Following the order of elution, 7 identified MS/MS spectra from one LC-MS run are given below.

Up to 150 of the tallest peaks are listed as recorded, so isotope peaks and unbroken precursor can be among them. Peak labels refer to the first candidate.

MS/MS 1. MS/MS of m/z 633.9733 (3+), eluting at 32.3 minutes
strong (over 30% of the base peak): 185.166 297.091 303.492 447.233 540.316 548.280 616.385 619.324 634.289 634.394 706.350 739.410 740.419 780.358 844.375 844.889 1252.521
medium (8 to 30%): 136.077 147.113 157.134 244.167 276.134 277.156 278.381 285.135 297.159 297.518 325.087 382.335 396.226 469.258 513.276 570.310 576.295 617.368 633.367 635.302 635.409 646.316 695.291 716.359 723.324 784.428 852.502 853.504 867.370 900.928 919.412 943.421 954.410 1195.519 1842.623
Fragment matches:
447.233 y4
548.280 y5
619.324 y6
706.350 y7
867.370 y8
954.410 y9
1195.519 y12
1252.521 y13
695.291 y14++
844.375 y17++
900.928 y18++
185.166 a2
Plausible peptides: {"VLGQLHGGPSSC[+58.0055]SATGTNR": "highly likely"}
Protein's organism: Achromobacter lyticus

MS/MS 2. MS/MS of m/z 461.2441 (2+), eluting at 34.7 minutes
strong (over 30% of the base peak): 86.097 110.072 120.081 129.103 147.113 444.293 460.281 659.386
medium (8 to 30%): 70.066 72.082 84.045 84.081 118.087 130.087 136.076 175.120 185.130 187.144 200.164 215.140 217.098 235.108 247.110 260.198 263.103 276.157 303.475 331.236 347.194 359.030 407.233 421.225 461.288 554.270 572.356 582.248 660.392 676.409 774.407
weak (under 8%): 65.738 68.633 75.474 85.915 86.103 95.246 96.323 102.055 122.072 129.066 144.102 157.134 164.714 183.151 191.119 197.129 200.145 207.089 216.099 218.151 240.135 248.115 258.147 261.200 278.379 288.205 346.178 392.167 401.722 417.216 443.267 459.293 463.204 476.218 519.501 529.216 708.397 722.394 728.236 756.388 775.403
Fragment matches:
175.120 y1
288.205 y2
444.293 y4
572.356 y5
659.386 y6
774.407 y7
263.103 b2
235.108 a2
72.082 imm(V)
84.045 imm(Q-NH3)
86.097 imm(L/I)
120.081 imm(F)
660.392 y6 isotope
Plausible peptides: {"FDSQGVLR": "almost certain"}
Explained intensity: 35% | Protein's organism: Drosophila melanogaster

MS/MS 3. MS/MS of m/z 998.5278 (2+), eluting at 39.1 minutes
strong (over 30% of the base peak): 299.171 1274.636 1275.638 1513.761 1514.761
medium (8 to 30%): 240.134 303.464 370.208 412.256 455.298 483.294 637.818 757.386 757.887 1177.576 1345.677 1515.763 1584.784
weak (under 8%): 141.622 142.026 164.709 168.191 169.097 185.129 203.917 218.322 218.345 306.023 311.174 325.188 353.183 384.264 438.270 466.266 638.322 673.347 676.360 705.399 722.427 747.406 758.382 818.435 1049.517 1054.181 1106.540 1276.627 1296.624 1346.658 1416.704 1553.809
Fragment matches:
676.360 y8
747.406 y9
818.435 y10
1049.517 y13
1106.540 y14
1177.576 y15
1274.636 y16
637.818 y16++
1345.677 y17
673.347 y17++
1416.704 y18
1513.761 y19
757.386 y19++
1584.784 y20
185.129 b2
299.171 b3
412.256 b4
483.294 b5
722.427 b8
466.266 b5-NH3
705.399 b8-NH3
384.264 a4
455.298 a5
169.097 internal AP
240.134 internal APA
311.174 internal APAA
370.208 internal ANLA
638.322 y16++ isotope
757.887 y19++ isotope
758.382 y19++ 2nd isotope
1275.638 y16 isotope
1514.761 y19 isotope
1515.763 y19 2nd isotope
Plausible peptides: {"IANLAPAAPAGGSSAAASASAAAK": "almost certain"}
Explained intensity: 85%

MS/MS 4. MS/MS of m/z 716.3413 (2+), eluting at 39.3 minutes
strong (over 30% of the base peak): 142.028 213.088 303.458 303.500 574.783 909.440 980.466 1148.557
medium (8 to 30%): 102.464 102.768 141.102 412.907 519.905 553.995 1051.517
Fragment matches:
909.440 y9
980.466 y10
1051.517 y11
1148.557 y12
574.783 y12++
213.088 b2
Plausible peptides: {"DPAPAAEEAAGGFTK": "highly likely"}
Explained intensity: 52% | Protein's organism: Drosophila melanogaster

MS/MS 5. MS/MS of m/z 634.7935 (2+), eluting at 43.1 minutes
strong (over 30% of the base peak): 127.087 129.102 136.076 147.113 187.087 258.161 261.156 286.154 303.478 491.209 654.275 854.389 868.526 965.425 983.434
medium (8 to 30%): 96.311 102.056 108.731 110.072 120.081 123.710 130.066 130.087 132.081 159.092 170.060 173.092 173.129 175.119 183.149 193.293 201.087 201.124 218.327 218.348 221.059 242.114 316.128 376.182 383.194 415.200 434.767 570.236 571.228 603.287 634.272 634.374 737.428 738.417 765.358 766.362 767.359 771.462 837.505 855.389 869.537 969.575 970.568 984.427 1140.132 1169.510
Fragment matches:
147.113 y1
261.156 y2
376.182 y3
491.209 y4
654.275 y5
767.359 y6
854.389 y7
983.434 y8
1169.510 y9
286.154 b2
415.200 b3
129.102 y1-H2O
130.087 y1-NH3
965.425 y8-H2O
258.161 a2
173.129 internal SL-CO
201.124 internal SL
316.128 internal WE
102.056 imm(E)
136.076 imm(Y)
159.092 imm(W)
855.389 y7 isotope
Plausible peptides: {"VWESLYDDNK": "almost certain"}
Explained intensity: 51% | Protein's organism: Drosophila melanogaster

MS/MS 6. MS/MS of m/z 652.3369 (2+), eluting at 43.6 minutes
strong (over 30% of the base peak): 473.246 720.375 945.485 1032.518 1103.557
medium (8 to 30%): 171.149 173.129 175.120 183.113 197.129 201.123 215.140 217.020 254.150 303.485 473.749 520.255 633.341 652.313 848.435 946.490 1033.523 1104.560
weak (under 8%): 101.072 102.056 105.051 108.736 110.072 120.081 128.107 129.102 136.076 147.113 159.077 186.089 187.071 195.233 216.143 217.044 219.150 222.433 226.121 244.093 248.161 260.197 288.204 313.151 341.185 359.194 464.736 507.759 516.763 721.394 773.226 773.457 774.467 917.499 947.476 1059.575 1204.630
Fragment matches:
175.120 y1
288.204 y2
520.255 y4
633.341 y5
720.375 y6
848.435 y7
945.485 y8
473.246 y8++
1032.518 y9
516.763 y9++
1103.557 y10
201.123 b2
359.194 b4
464.736 y8-NH3++
507.759 y9-H2O++
183.113 b2-H2O
254.150 b3-H2O
341.185 b4-H2O
173.129 a2
159.077 internal AS
226.121 internal PQ
313.151 internal SPQ
101.072 imm(Q)
473.749 y8++ isotope
946.490 y8 isotope
1033.523 y9 isotope
1104.560 y10 isotope
Plausible peptides: {"VTASPQSLC[+58.0055]ALR": "highly likely"}
Protein's organism: Bos taurus

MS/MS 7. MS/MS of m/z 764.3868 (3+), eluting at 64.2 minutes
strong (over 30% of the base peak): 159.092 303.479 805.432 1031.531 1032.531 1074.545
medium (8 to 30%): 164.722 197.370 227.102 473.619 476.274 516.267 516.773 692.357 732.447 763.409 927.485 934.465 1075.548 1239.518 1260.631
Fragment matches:
476.274 y4
692.357 y6
805.432 y7
934.465 y8
1031.531 y9
516.267 y9++
927.485 b8
1074.545 b9
1260.631 b10
227.102 internal PE
159.092 imm(W)
516.773 y9++ isotope
1032.531 y9 isotope
1075.548 b9 isotope
Plausible peptides: {"KLDNIVDEFWPEISESIEK": "highly likely"}
Explained intensity: 76% | Protein's organism: Drosophila melanogaster

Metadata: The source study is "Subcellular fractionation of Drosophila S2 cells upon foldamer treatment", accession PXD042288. The sample was sourced from Drosophila melanogaster. Recorded for this sample: material: cultured cells; medium: Schneider's Drosophila medium; time: 48 h. Digestion was done with trypsin. Acquired on Q Exactive HF with HCD.